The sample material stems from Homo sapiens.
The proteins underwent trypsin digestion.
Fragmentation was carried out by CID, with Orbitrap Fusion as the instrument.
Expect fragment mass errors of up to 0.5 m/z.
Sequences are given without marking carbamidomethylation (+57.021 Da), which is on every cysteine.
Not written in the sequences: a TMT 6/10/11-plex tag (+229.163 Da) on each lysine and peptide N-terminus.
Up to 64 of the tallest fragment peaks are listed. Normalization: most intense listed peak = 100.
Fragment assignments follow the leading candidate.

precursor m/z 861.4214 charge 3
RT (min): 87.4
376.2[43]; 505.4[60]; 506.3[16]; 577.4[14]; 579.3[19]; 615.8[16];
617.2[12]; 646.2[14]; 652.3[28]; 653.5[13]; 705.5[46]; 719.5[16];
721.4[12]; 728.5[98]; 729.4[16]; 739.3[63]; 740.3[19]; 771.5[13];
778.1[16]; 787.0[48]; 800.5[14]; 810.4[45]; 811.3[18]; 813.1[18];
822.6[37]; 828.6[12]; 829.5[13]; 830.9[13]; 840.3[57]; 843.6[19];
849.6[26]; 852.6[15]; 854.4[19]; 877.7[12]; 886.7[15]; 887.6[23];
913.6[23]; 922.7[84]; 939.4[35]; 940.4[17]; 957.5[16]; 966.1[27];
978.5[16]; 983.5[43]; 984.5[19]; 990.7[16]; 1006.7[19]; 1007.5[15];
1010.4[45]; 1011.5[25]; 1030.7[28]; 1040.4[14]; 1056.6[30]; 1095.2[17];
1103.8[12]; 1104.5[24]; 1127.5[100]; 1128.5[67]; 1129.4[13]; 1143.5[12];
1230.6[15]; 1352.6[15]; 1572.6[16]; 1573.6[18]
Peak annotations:
y1: 376.2
y2: 505.4
y2 iso1: 506.3
b3: 577.4
y9++: 615.8
y3: 652.3
y3 iso1: 653.5
b12++: 705.5
y11-H2O++: 719.5
y4-H2O: 721.4
y11++: 728.5
y4: 739.3
y4 iso1: 740.3
b13-H2O++: 778.1
b13++: 787.0
y13++: 800.5
y5: 810.4
y5 iso1: 811.3
b14++: 822.6
b6: 854.4
b16-H2O++: 913.6
b16++: 922.7
y6: 939.4
y6 iso1: 940.4
b17++ or y16-H2O++: 966.1
b7: 983.5
b7 iso1: 984.5
y7: 1010.4
y7 iso1: 1011.5
b8: 1040.4
b19++: 1104.5
b9: 1127.5
b9 iso1: 1128.5
y9: 1230.6
b11: 1352.6
b13: 1572.6
b13 iso1: 1573.6
Interpretation: LAYGGYEGSPQGYAEASM(+15.99)EK
Match probability: 0.99
Lower-ranked matches: n/a
Formula: C108[13C]8H174N24[15N]2O38S; Calculated mass: 2581.2412 Da; Precursor mass error: +0.4 ppm; Explained intensity: 71%; Backbone bonds with an ion: 14 of 19; Protein match: Tensin-2 (TNS2, Q63HR2); Order taken from the database: L1-Y3, G4-Y6, P10-Q11